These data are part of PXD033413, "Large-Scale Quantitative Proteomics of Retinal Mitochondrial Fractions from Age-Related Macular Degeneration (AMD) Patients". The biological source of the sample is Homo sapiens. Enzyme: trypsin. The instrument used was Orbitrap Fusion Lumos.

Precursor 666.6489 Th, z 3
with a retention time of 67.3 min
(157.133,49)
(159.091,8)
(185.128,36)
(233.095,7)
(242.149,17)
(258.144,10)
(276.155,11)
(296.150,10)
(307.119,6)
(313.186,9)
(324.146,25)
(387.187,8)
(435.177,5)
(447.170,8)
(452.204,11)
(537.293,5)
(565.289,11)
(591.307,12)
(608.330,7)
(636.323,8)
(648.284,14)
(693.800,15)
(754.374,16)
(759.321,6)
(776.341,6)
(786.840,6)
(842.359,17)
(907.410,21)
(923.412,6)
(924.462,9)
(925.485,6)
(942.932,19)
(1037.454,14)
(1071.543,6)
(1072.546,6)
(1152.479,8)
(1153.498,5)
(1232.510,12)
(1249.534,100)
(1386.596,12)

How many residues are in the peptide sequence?
16 residues long.

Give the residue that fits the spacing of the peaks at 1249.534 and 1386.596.
Gap: 137.062 | Match: histidine (H) | Residue mass: 137.059

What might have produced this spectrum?
LALQWHPDNFQNEEEK (0.99)

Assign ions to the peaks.
1249.534 = y10, 157.133 = a2, 185.128 = b2, 324.146 = int. WH, 907.410 = y14++, 942.932 = y15++, 842.359 = y13-NH3++, 242.149 = int. LQ, 693.800 = y11++, 648.284 = y5, 1037.454 = y8, 1386.596 = y11, 1232.510 = y10-NH3, 452.204 = int. QWH, 276.155 = y2, 565.289 = int. LQWH, 296.150 = int. WH-CO, 258.144 = y2-H2O, 313.186 = int. ALQ, 1152.479 = y9, 159.091 = immonium W, 387.187 = y3-H2O, 776.341 = y6, 923.412 = y7, 786.840 = y12++, 759.321 = y6-NH3

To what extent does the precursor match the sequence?
Calc. m/z 666.6499, error -1.5 ppm.

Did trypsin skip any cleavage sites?
No.

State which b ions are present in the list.
b2.

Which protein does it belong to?
DnaJ homolog subfamily C member 3 (DNAJC3, Q13217), residues 417 to 432.